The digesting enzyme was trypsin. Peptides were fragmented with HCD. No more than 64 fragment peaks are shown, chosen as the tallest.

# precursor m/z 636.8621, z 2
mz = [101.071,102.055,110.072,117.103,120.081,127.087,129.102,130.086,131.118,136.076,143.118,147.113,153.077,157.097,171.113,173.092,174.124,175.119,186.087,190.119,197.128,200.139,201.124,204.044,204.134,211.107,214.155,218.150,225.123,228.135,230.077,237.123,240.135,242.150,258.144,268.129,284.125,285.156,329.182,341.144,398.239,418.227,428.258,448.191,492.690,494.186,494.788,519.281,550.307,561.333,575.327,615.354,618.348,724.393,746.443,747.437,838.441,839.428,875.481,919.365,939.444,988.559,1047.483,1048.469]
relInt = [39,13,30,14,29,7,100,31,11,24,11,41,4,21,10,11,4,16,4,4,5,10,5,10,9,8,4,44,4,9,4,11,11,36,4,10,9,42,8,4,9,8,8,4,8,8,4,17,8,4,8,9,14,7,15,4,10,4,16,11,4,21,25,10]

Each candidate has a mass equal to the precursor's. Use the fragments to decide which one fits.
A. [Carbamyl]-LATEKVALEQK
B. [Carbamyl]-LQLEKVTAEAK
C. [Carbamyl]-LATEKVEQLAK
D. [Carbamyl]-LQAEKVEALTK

Which one? B, [Carbamyl]-LQLEKVTAEAK.

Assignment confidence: 0.99
Peaks accounted for: 129.102 = a1, 218.150 = y2, 285.156 = b2, 147.113 = y1, 101.071 = immonium Q, 242.150 = internal QL, 130.086 = y1-NH3, 988.559 = y9, 157.097 = b1, 519.281 = y5, 875.481 = y8, 746.443 = y7, 618.348 = y6, 102.055 = immonium E, 240.135 = internal EK-H2O, 173.092 = internal TA, 268.129 = b2-NH3, 200.139 = y2-H2O, 398.239 = b3, 550.307 = y10-NH3 2+, 428.258 = b7 2+, 329.182 = y3-H2O, 418.227 = y4, 201.124 = y2-NH3, 258.144 = internal EK, 494.788 = y9 2+, 214.155 = internal QL-CO